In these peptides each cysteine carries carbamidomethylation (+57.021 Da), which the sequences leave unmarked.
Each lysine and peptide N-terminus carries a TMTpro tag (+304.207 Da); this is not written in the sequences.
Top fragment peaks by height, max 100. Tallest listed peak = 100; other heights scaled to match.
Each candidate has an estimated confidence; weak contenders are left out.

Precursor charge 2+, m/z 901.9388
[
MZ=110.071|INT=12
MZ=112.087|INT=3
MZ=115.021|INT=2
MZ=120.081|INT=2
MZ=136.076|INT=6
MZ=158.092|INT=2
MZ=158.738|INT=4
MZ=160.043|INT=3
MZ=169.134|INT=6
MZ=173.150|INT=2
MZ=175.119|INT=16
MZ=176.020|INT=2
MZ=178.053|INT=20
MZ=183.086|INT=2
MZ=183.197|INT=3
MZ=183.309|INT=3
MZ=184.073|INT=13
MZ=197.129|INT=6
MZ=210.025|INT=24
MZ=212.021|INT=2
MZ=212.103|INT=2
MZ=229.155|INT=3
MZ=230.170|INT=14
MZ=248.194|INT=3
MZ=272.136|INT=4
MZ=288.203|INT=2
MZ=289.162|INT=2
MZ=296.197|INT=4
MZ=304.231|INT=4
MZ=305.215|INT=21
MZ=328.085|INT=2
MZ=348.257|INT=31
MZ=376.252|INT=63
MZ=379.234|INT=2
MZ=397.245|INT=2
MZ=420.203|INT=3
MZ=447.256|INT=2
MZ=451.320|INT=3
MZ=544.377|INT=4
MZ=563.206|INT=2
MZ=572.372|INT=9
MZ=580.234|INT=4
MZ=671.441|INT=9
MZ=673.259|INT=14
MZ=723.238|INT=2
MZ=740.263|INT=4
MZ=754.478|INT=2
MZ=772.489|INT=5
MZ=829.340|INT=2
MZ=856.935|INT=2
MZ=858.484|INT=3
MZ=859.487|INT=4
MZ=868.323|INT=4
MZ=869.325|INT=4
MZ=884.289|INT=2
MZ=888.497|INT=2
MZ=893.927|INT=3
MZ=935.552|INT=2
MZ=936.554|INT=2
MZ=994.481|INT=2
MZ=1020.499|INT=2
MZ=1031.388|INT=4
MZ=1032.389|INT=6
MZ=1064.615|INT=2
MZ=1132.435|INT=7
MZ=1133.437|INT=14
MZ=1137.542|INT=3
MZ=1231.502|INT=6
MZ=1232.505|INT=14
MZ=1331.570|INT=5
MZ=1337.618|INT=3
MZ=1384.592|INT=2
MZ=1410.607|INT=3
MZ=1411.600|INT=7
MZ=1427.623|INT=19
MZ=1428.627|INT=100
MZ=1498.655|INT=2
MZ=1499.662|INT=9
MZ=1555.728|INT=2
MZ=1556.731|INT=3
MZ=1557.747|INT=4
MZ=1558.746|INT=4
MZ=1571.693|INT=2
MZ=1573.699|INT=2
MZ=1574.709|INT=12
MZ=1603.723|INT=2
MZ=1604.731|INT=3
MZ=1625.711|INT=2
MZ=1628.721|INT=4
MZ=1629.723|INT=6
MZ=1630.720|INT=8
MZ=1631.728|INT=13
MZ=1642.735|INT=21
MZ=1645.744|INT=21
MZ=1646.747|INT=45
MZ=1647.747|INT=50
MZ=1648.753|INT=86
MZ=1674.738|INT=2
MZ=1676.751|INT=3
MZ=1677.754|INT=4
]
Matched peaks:
* 112.087 = immonium R-NH3
* 136.076 = immonium Y
* 158.092 = y1-NH3
* 175.119 = y1
* 272.136 = y2-NH3
* 289.162 = y2
* 296.197 = int. PVV
* 305.215 = tag ion
* 348.257 = a1
* 376.252 = b1
* 397.245 = int. PVVT
* 420.203 = y3
* 544.377 = a3
* 563.206 = y4-NH3
* 572.372 = b3
* 580.234 = y4
* 671.441 = b4
* 723.238 = y5-NH3
* 740.263 = y5
* 754.478 = b5-H2O
* 772.489 = b5
* 868.323 = y6
* 935.552 = b6
* 936.554 = b6 isotope
* 1031.388 = y7
* 1132.435 = y8
* 1231.502 = y9
* 1410.607 = y11-NH3
* 1427.623 = y11
Peptide candidates:
- APVVTYQCCMNR (confident)
PTMs: only the fixed ones | Calculated mass: 1801.8598 Da | Mass error: +1.8 ppm | Intensity explained: 27% | Backbone bonds with an ion: 10 of 11 | Source protein: TRPM8 channel-associated factor 2 (Tcaf2, Q921K8) | Protein positions: 591-602 | Neutral mass: 1801.863 Da | Order taken from the database: P2-V3

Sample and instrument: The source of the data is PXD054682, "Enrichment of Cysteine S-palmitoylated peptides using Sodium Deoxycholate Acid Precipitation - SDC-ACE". Organisms in this study: Acyrthosiphon pisum and Mus musculus. Sample details: material: tissue membrane protein fraction (pooled TMT mix of six tissues); tmt channels: kidney, heart, brain, liver, brown adipose tissue, white adipose tissue (2 replicates each), tissue mixture; extract: SDC-ACE enriched de-palmitoylated peptides; method: TMTpro labelling, high pH RP fractionation, Orbitrap Exploris 480, HCD; fraction: high pH fraction 05. Proteins were cut into peptides with trypsin. Fragmentation | HCD.